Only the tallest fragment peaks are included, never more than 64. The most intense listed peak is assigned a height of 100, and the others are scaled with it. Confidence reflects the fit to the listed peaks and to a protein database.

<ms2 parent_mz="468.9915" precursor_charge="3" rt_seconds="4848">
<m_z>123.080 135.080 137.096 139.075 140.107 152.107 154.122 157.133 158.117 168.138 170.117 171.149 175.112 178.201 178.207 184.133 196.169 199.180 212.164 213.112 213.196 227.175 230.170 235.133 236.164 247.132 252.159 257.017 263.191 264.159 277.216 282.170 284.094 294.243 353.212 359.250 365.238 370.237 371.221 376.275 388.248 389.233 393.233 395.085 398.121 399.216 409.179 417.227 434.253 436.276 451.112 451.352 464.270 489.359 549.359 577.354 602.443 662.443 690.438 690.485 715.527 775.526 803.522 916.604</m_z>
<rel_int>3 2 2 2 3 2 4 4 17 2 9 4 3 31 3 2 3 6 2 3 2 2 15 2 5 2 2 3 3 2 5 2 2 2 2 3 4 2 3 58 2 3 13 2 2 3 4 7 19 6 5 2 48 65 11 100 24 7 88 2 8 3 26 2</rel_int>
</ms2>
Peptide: (+229.16)-YALLLLLK(+229.16) [0.90] / (+229.16)-YAILLLLK(+229.16) [0.05]
Modifications: a TMT 6/10/11-plex tag on the N-terminus and a TMT 6/10/11-plex tag on K8
Molecular formula: C64[13C]8H123N11[15N]2O14
Precursor error: +0.4 ppm
Matched intensity: 72%
Backbone bonds with an ion: 7 of 7
Order not shown by the fragments: none
Peak labels, assuming the first: {"b3": 577.354, "b4": 690.438, "y2": 489.359, "y1": 376.275, "b2": 464.270, "b5": 803.522, "y3": 602.443, "whole tag": 230.170, "b1": 393.233, "a3": 549.359, "y4": 715.527, "a4": 662.443, "internal LL-28": 199.180, "a2": 436.276, "a1": 365.238, "y1-17": 359.250, "a5": 775.526, "internal LL": 227.175, "b6": 916.604}

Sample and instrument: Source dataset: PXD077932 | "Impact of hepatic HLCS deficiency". The specimen is from Mus musculus. Experimental condition: run type: fraction series; material: liver; genotype: Hlcs floxed; time: 24 h fasted; tmt mix: eGFP-injected control and iCre-injected Hlcs liver knockout; fraction: 22. Digest: trypsin. Recorded with HCD fragmentation (instrument: Orbitrap Fusion Lumos).